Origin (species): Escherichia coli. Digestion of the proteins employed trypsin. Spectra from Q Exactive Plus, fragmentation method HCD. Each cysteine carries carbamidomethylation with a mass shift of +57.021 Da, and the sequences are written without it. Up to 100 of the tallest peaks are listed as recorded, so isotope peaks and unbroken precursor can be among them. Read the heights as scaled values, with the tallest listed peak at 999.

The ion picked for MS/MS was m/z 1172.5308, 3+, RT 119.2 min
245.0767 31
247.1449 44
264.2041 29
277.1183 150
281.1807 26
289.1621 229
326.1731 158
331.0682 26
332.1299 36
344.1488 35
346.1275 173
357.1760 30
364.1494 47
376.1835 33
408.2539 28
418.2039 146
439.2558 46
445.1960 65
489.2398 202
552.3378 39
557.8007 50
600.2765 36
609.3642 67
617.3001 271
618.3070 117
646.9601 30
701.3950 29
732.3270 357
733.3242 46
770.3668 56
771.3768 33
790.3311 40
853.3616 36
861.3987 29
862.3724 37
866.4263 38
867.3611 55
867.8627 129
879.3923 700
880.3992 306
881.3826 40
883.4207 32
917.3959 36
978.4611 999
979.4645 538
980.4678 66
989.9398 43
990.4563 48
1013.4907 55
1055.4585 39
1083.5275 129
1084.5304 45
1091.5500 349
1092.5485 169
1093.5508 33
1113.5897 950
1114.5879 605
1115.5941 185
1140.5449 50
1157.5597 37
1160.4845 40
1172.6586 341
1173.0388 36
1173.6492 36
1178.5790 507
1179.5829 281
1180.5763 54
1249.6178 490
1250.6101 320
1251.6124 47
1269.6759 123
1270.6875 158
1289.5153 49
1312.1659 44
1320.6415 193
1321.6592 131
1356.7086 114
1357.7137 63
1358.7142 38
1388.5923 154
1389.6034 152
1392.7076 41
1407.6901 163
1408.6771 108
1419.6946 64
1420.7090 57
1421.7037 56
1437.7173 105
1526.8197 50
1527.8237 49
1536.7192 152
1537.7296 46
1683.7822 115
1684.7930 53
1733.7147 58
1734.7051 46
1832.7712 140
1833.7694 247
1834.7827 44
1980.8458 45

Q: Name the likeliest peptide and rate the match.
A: MAEEFGLHGGMEVTDEVFESAASIVFDQAENR, firm, 99%

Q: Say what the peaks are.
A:
289.1621: y2
418.2039: y3
489.2398: y4
617.3001: y5
732.3270: y6
879.3923: y7
978.4611: y8
1091.5500: y9
1178.5790: y10
1249.6178: y11
1320.6415: y12
1407.6901: y13
1536.7192: y14
1683.7822: y15
332.1299: b3
1160.4845: b11
1289.5153: b12
1388.5923: b13
1733.7147: b16
867.3611: b16++
1832.7712: b17
600.2765: y5-NH3
862.3724: y7-NH3
883.4207: y16-NH3++
245.0767: DE internal
247.1449: VF internal
277.1183: EF internal
364.1494: FES internal
376.1835: EVF internal
445.1960: EVTD internal
618.3070: y5 M+1
733.3242: y6 M+1
880.3992: y7 M+1
979.4645: y8 M+1
980.4678: y8 M+2
1092.5485: y9 M+1
1093.5508: y9 M+2
1179.5829: y10 M+1
1180.5763: y10 M+2
1389.6034: b13 M+1
1537.7296: y14 M+1
1684.7930: y15 M+1
1734.7051: b16 M+1
1833.7694: b17 M+1
1834.7827: b17 M+2